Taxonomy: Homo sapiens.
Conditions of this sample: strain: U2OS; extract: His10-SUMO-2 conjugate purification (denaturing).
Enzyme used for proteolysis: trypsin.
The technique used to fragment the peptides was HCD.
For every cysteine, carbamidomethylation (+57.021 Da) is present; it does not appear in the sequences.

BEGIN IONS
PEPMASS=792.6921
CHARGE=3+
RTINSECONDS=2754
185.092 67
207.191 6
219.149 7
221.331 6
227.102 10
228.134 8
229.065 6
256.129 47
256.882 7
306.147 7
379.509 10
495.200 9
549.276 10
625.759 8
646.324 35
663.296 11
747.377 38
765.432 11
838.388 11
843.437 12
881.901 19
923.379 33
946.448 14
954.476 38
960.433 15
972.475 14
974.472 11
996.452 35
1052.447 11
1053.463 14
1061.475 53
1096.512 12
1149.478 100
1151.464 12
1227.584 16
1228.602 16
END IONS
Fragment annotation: y6 = 663.296; y8 = 923.379; y10 = 1149.478; y14(2+) = 838.388; y15(2+) = 881.901; y17(2+) = 996.452; b2 = 185.092; b3 = 256.129; b11 = 1227.584; a3 = 228.134; internal-PE = 227.102
Putative peptide: [Acetyl]-AAAETQSLREQPEMEDANSEK [fairly confident, 90%]
Modified residues: acetylation on the N-terminus | Chemical formula: C95H154N28O41S | Calculated mass: 2375.0547 Da | Precursor error: -0.1 ppm | Explained intensity: 48% | From protein: Serine/threonine-protein kinase PRP4 homolog (PRP4K, Q13523) | Residues the ladder does not order: A1-A2, T5-Q6, L8-Q11, P12-E13, M14-E15, D16-K21